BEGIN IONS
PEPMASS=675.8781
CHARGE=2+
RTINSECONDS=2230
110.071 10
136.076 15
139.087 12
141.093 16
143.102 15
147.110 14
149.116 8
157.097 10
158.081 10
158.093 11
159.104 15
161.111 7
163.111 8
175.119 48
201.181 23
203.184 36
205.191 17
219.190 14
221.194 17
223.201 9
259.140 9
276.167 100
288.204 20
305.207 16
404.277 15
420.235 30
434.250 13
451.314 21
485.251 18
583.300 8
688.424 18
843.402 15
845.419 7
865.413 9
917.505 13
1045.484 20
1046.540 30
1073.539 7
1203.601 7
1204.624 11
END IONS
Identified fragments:
  158.093 y1-NH3
  175.119 y1
  288.204 y2
  434.250 b1
  917.505 y8
  1046.540 b7-NH3
Best match: [iTRAQ8plex]-ENATLTELR, 0.90
Mods: an iTRAQ 8-plex tag on the N-terminus | Molecular formula: C50[13C]7H99N16[15N]O20 | Calculated mass: 1349.7457 Da | Intensity explained: 19% | Backbone bonds with an ion: 3 of 8 | Measured neutral mass: 1349.742 Da

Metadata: The sample is from Sus scrofa domesticus. Conditions of this sample: run type: fraction series; strain: Duroc x Landrace x Large White crossbred; material: longissimus dorsi skeletal muscle; multiplexed diets: control (1.31% lysine), lysine deficiency (0.83% lysine), lysine rescue, pooled reference; fraction: 8. The sample was digested using trypsin. Fragment spectra were generated by HCD and measured on Orbitrap Fusion.